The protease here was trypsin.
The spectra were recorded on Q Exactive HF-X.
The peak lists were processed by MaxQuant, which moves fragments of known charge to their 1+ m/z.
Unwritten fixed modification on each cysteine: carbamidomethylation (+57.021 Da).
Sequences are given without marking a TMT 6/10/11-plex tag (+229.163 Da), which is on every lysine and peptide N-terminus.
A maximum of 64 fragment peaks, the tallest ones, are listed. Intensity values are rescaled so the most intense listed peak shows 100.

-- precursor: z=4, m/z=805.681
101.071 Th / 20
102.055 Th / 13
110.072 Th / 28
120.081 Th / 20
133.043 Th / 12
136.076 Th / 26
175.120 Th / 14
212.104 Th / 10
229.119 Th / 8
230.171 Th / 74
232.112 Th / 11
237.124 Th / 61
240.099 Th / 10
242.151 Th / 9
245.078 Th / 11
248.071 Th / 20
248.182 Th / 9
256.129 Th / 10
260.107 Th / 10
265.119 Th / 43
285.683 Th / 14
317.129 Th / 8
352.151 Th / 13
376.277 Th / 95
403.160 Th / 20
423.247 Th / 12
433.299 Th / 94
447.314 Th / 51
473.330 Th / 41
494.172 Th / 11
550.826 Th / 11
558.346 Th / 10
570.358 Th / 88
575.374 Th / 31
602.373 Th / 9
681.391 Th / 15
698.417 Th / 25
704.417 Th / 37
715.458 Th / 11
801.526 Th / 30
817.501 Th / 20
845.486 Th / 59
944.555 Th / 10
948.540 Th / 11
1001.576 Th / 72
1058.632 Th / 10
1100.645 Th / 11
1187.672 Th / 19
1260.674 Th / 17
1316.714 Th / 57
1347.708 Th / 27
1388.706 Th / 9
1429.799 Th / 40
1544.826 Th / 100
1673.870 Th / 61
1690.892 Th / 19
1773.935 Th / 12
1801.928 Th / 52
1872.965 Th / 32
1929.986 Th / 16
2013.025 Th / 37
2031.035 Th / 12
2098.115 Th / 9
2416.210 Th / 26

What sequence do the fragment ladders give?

The precursor at m/z 805.681 with charge 4+ has a neutral mass of 3218.695 Da.

y series, read from the C-terminus, beginning at water plus a proton (19.018):
y1 376.277: +357.259 = K(+229.16)
y2 447.314: +71.037 = A
y3 575.374: +128.060 = Q
y4 704.417: +129.043 = E
y5 817.501: +113.084 = L/I
y6 948.540: +131.039 = M
How far from the last y ion to MH+? 2271.16 = a gap that this step does not resolve

b fragments, read from the N-terminus, starting with one proton (1.007):
b(n) 801.526: +800.519 = a gap that this step does not resolve
b(n) 1058.632: +257.106 = a gap that could be A + W, or E + Q
b(n) 1187.672: +129.040 = E
b(n) 1316.714: +129.042 = E
b(n) 1429.799: +113.085 = L/I
b(n) 1544.826: +115.027 = D
b(n) 1673.870: +129.044 = E
b(n) 1801.928: +128.058 = Q
b(n) 1872.965: +71.037 = A
b(n) 1929.986: +57.021 = G
b(n) 2031.035: +101.049 = T

Joining the ladders at b 2031.035 and y 948.540: 241.13 = a gap that could be L/I + Q

So far the sequence reads (800.519 Da)(257.106 Da)EELDEQAGT(241.13 Da)MLEQAK, with masses in place of the unread parts. Mass does not tell L from I, so L stands for either.

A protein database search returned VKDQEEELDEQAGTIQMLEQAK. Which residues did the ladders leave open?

800.519 = [TMT6plex]-VK[TMT6plex]D (calculated 800.516)
257.106 = QE (calculated 257.101)
241.13 = IQ (calculated 241.143)
The whole peptide comes to 3218.695 Da, against 3218.695 measured.

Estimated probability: 99%
Fragment assignments:
b9+ 1544.826
y1+ 376.277
intact tag 230.171
b10+ 1673.870
b7+ 1316.714
b11+ 1801.928
y2+ 447.314
b8+ 1429.799
y4+ 704.417
b14-H2O+ 2013.025
b12+ 1872.965
y3+ 575.374
b3+ 801.526
y5+ 817.501
Q immonium 101.071
b6+ 1187.672
b13+ 1929.986
E immonium 102.055
a11+ 1773.935
b14+ 2031.035
DE internal 245.078
QM-CO internal 232.112
y6+ 948.540
b5+ 1058.632
y3-NH3+ 558.346
QM internal 260.107
IQ internal 242.151
LD internal 229.119